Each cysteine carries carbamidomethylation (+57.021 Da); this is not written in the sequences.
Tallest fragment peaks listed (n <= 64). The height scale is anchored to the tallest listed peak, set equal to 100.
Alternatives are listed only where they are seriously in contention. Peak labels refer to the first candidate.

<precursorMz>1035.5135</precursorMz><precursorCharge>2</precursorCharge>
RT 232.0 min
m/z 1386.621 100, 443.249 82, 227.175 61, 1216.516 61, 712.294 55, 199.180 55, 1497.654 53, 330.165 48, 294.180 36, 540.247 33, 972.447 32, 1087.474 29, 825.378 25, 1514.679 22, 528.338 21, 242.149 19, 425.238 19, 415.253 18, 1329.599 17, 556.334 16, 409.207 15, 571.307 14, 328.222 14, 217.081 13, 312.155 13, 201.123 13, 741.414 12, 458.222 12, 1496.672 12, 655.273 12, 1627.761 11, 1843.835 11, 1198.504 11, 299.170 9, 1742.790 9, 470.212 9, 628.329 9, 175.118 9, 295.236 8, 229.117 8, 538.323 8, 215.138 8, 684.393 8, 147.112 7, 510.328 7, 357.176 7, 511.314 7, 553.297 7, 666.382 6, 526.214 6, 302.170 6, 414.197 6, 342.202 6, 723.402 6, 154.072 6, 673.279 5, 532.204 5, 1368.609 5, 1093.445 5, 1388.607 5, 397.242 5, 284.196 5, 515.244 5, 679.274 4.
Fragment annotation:
147.112 → y1 +K
294.180 → y2 +F
409.207 → y3 +D
540.247 → y4 +M
655.273 → y5 +D
712.294 → y6 +G
825.378 → y7 +L
972.447 → y8 +F
1087.474 → y9 +D
1216.516 → y10 +E
1329.599 → y11 +I
1386.621 → y12 +G
1514.679 → y13 +Q
1627.761 → y14 +I
1742.790 → y15 +D
1843.835 → y16 +T
227.175 → b2 +IL
328.222 → b3 +T
443.249 → b4 +D
556.334 → b5 +I
684.393 → b6 +Q
741.414 → b7 +G
1198.504 → y10-H2O
1368.609 → y12-H2O
1496.672 → y13-H2O
1497.654 → y13-NH3
425.238 → b4-H2O
538.323 → b5-H2O
666.382 → b6-H2O
723.402 → b7-H2O
199.180 → a2
415.253 → a4
528.338 → a5
201.123 → DI-CO internal
215.138 → LT internal
217.081 → TD internal
229.117 → DI internal
242.149 → IQ internal
299.170 → IQG internal
312.155 → LTD-H2O internal
330.165 → LTD internal
357.176 → DIQ internal
414.197 → DIQG internal
458.222 → TDIQ internal
Plausible peptides: {"ILTDIQGIEDFLGDMDFK": "firm, 99%"}
Modifications: none
Elemental formula: C93H144N20O31S
Monoisotopic mass: 2069.0027 Da
Intensity explained: 89%
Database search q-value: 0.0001
Residues the ladder does not order: none

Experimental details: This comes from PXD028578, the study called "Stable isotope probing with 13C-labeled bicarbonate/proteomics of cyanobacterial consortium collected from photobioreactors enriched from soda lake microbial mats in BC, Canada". Stable isotope probing with 13C-bicarbonate combined with metaproteomics was used to follow carbon transfer from the cyanobacterium Candidatus Phormidium alkaliphilum to heterotrophic members of an alkaliphilic soda-lake consortium. Cultures from a stirred photobioreactor received 2% 13C bicarbonate under a 16:8 h light:dark cycle. Samples were taken initially and at the end of each day and night over two days. Sample details: organism: cyanobacterial consortium (Candidatus Phormidium alkaliphilum with heterotrophic bacteria); material: cell pellet; treatment: 13C-bicarbonate (2% 13C); setting: stirred photobioreactor, 16:8 h light:dark. Enzyme: trypsin. For these measurements the instrument was Q Exactive and fragmentation was done by HCD.